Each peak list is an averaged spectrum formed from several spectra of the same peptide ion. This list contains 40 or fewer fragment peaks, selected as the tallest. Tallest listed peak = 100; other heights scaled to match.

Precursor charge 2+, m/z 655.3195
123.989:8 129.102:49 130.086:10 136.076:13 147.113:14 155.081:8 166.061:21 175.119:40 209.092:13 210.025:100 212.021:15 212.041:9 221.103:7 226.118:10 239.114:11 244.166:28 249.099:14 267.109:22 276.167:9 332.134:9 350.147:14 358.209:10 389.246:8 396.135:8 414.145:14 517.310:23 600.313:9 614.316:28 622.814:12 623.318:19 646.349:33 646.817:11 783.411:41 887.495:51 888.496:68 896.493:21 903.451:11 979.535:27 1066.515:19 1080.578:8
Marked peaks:
783.411: y6
175.119: y1
646.349: y5
979.535: y8-CH4SO
517.310: y4
267.109: b2
896.493: y7
166.061: b1
623.318: p-CH4SO^2
350.147: b3-CH4SO
249.099: b2-H2O
414.145: b3
239.114: a2
276.167: y2
396.135: b3-H2O
1080.578: y9-CH4SO
Candidates:
#1 (fo)-HTM(ox)IHEQITR (0.95)
Modifications: formylation on the N-terminus and oxidation on M3
Theoretical neutral mass: 1308.6245 Da
Intensity explained: 38%
Taxon: Escherichia coli

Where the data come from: The sample comes from Escherichia coli. Method used for fragmentation: HCD.